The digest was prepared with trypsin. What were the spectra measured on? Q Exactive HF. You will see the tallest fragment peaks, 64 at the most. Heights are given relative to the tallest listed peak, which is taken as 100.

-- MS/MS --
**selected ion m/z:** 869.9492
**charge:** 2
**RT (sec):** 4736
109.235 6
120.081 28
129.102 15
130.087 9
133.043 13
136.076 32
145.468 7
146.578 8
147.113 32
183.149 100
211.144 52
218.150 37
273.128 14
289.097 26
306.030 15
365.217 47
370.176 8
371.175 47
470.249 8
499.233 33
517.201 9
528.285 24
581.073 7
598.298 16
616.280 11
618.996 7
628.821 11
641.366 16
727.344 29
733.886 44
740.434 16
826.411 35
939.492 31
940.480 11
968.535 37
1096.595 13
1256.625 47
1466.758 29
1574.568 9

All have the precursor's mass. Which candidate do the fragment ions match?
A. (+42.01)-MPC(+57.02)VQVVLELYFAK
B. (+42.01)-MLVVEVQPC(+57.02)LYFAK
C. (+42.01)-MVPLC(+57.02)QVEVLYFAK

C

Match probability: 99%
Assigned peaks: 183.149: int. PL-28 | 211.144: int. PL | 365.217: y3 | 1256.625: y10 | 371.175: int. PLC(+57.02) | 733.886: y12^2 | 968.535: y8 | 218.150: y2 | 499.233: int. PLC(+57.02)Q | 147.113: y1 | 136.076: immonium Y | 1466.758: y12 | 727.344: int. PLC(+57.02)QVE | 120.081: immonium F | 289.097: int. C(+57.02)Q | 528.285: y4 | 598.298: int. PLC(+57.02)QV | 641.366: y5 | 740.434: y6 | 129.102: y1-18 | 273.128: b2 | 1096.595: y9 | 133.043: immonium C(cam) | 628.821: y10^2 | 130.087: y1-17 | 370.176: b3